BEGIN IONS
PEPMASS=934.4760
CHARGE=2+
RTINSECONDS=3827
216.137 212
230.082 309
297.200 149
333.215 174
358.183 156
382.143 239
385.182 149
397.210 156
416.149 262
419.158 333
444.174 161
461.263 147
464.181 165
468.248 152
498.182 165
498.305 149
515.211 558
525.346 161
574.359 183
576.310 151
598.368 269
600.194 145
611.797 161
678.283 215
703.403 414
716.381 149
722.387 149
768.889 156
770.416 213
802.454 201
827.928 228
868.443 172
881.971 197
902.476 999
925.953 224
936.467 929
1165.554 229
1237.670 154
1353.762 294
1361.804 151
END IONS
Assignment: DVDNAYM[Oxidation]IKVELQSKV (confident)
Theoretical neutral mass: 1866.9397 Da; Precursor mass error: -1.2 ppm; Share of listed intensity explained: 46%; Order not fixed by the main ion series: D1-N4, M7-K9, S14-V16
Peak labels: 902.476 -> prec-64^2+ | 515.211 -> b5 | 703.403 -> y6 | 1353.762 -> y11 | 382.143 -> internal-AYM[Oxidation] | 1165.554 -> b10 | 925.953 -> prec-17^2+ | 678.283 -> b6 | 802.454 -> y7 | 574.359 -> y5 | 333.215 -> y3 | 868.443 -> y15-17^2+ | 464.181 -> internal-DNAY | 498.182 -> b5-17 | 444.174 -> b4 | 461.263 -> y4

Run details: Enzymatic digestion was performed using Asp-N. Data acquired on timsTOF fleX MALDI-2.